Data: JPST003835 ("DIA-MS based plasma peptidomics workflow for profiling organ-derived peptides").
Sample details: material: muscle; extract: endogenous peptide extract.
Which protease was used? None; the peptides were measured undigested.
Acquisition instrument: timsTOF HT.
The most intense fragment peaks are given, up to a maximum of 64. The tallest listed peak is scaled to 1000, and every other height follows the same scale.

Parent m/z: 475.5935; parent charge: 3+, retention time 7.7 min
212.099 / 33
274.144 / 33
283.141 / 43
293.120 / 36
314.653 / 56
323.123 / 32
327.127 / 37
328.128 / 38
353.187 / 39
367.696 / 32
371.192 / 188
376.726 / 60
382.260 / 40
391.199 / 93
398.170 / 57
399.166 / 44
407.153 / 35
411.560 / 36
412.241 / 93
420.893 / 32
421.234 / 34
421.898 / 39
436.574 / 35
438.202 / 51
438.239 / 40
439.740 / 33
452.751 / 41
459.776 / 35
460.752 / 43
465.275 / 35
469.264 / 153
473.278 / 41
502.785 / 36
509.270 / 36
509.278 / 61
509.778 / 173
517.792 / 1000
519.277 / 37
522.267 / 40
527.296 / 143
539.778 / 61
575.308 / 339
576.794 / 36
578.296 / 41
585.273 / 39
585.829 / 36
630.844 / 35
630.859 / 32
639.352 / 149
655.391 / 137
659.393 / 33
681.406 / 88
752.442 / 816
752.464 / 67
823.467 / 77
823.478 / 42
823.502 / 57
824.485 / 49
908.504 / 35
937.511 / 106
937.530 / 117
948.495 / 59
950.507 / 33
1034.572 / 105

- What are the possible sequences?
  FKDPNAPKRPPSA
ID confidence: 99%
Not ruled out: none close

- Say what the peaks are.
  y10^2 = 517.79; y7 = 752.44; y11^2 = 575.31; y4 = 371.19; y9^2 = 469.26; y12^2 = 639.35; y5 = 527.30; y6 = 655.39; y9 = 937.53; y10 = 1034.57; y8^2 = 412.24; b3 = 391.20; y5-H2O = 509.28; y7^2 = 376.73; int. DPNA = 398.17; y9-NH3^2 = 460.75; int. PNA = 283.14; y8 = 823.48; b5-NH3 = 585.27; y4-H2O = 353.19; b9-NH3^2 = 519.28; y12-NH3^2 = 630.84; y3 = 274.14

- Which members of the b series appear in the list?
  b3.

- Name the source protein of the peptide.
  High mobility group protein B1 (Hmgb1, P63158), residues 89 to 101.

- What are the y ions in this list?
  y3, y4, y5, y6, y7, y8, y9, y10, y11 and y12.